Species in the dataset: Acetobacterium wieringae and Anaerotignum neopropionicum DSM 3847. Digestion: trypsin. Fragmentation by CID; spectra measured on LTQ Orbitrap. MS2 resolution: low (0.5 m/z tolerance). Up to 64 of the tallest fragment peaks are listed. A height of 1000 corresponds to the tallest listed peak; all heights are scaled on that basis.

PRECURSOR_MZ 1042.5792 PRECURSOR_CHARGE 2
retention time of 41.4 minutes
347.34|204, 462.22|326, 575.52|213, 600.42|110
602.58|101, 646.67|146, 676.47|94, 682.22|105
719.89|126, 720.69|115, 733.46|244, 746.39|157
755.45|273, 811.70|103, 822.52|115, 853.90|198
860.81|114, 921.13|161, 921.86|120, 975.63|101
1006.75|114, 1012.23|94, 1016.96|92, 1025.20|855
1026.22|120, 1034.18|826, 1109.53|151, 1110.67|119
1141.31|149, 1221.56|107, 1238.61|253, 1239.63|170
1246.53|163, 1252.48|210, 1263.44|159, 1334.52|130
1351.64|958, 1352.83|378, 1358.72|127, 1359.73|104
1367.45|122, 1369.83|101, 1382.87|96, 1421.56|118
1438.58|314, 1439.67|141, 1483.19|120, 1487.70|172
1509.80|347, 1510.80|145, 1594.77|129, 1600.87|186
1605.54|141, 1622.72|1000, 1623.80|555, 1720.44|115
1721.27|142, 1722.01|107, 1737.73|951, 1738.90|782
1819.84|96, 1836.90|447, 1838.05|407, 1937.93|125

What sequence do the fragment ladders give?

The precursor ion (m/z 1042.5792, charge 2+) has a neutral mass of 2083.144 Da.

y ladder, starting at 19.018 for water plus a proton, read from the C-terminus:
y? 347.34: +328.32 = a gap, left open
y? 462.22: +114.88 = D
y? 575.52: +113.30 = L/I
y? 733.46: +157.94 = maybe A + S, or G + T; order not shown
y? 975.63: +242.17 = maybe E + L/I, or K/Q + N; order not shown
y? 1358.72: +383.09 = a gap, left open
y? 1487.70: +128.98 = E
y? 1600.87: +113.17 = L/I
From the end of the y ladder to the whole peptide (MH+): 483.28 = a gap, left open

Take a proton (1.007) as the start and read the b series from the N-terminus:
b? 1109.53: +1108.52 = a gap, left open
b? 1238.61: +129.08 = E
b? 1351.64: +113.03 = L/I
b? 1438.58: +86.94 = S
b? 1509.80: +71.22 = A
b? 1622.72: +112.92 = L/I
b? 1737.73: +115.01 = D
b? 1836.90: +99.17 = V
b? 1937.93: +101.03 = T
Difference between MH+ less water and the last b ion: 128.21 = K/Q

Result: [483.28]LE[383.09]ELSALDVT(K/Q), incomplete where a mass is shown. Read L as L or I.

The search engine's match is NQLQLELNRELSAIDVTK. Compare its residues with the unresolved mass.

The gap of 483.28 is NQLQ, calculated 483.244.
The gap of 383.09 is LNR, calculated 383.228.
Total: 2083.127 Da calculated, 2083.144 Da from the precursor.

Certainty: confident
Peaks accounted for:
1622.72  b14
1351.64  b11
1737.73  b15
1738.90  b15 iso1
1623.80  b14 iso1
1836.90  b16
1838.05  b16 iso1
1352.83  b11 iso1
1509.80  b13
462.22  y4
1438.58  b12
755.45  b13^2
1238.61  b10
733.46  y7
575.52  y5
347.34  y3
1600.87  y14
1487.70  y13
1239.63  b10 iso1
1109.53  b9
1510.80  b13 iso1
1439.67  b12 iso1
1334.52  b11-NH3
1358.72  y12
719.89  b12^2
1937.93  b17
921.86  y16^2
1110.67  b9 iso1
1421.56  b12-NH3
822.52  b7-NH3
1221.56  b10-NH3
1359.73  y12 iso1
975.63  y9
1819.84  b16-NH3
676.47  b11^2